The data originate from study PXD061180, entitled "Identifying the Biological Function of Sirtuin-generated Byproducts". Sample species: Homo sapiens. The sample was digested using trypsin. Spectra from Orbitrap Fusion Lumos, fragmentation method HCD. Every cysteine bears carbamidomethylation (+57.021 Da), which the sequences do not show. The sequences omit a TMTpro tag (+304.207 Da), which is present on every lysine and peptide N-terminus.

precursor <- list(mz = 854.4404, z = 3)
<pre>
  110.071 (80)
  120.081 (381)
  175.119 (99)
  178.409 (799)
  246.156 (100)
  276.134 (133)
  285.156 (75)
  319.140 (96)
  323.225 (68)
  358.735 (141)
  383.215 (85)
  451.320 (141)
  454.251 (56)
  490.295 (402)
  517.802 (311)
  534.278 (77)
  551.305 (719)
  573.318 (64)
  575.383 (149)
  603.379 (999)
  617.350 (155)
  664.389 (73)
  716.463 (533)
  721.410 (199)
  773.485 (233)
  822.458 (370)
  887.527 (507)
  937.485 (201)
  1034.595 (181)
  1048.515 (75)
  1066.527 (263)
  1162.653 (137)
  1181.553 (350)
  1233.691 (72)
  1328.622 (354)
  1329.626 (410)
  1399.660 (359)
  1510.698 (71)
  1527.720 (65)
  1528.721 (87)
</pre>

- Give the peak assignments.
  [(175.12, "y1 +R"), (246.16, "y2 +A"), (383.22, "y3 +H"), (454.25, "y4 +A"), (551.31, "y5 +P"), (664.39, "y6 +L"), (721.41, "y7 +G"), (822.46, "y8 +T"), (937.49, "y9 +D"), (1066.53, "y10 +E"), (1181.55, "y11 +D"), (1328.62, "y12 +F"), (1399.66, "y13 +A"), (1527.72, "y14 +Q"), (490.30, "b2 +GQ"), (603.38, "b3 +I"), (716.46, "b4 +I"), (773.49, "b5 +G"), (887.53, "b6 +N"), (1034.60, "b7 +F"), (1162.65, "b8 +Q"), (1233.69, "b9 +A"), (534.28, "y5-17"), (1048.52, "y10-18"), (1510.70, "y14-17"), (575.38, "a3"), (276.13, "int FQ"), (285.16, "int IGN"), (319.14, "int GNF"), (110.07, "Imm-H"), (120.08, "Imm-F"), (1329.63, "y12 M+1"), (1528.72, "y14 M+1")]

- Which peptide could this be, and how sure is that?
    GQIIGNFQAFDEDTGLPAHAR: high